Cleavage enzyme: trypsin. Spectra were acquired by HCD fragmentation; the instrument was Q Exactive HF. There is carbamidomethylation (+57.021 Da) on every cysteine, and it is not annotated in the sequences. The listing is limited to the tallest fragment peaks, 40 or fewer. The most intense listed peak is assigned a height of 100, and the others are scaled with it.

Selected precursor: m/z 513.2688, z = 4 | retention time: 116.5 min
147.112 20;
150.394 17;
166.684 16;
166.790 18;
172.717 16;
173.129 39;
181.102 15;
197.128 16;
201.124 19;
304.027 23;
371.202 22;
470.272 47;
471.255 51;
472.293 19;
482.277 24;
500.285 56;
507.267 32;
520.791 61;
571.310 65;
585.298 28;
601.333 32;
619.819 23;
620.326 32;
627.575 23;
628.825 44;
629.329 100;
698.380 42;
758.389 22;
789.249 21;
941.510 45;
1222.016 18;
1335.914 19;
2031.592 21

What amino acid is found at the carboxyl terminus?
Lysine, K.

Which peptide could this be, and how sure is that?
EIKFEFDTVDKLDVSHK
Estimated confidence: high, 99%

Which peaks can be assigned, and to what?
629.33 [b5-H2O] | 571.31 [y10^2+] | 520.79 [y9^2+] | 500.29 [b4-H2O] | 471.26 [y8^2+] | 470.27 [y4] | 941.51 [y8] | 628.83 [y11^2+] | 698.38 [y6] | 173.13 [int. TV-CO] | 620.33 [y11-H2O^2+ 13C] | 585.30 [y5] | 619.82 [y11-H2O^2+] | 371.20 [y3] | 147.11 [y1] | 201.12 [int. TV]

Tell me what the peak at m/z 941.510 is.
m/z 941.510, ion y8, the last 8 residues (DKLDVSHK), charge 1+.

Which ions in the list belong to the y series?
y1, y3, y4, y5, y6, y8, y9, y10 and y11.

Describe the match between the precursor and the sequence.
The calculated value is m/z 513.2677, and the resulting error is +2.1 ppm.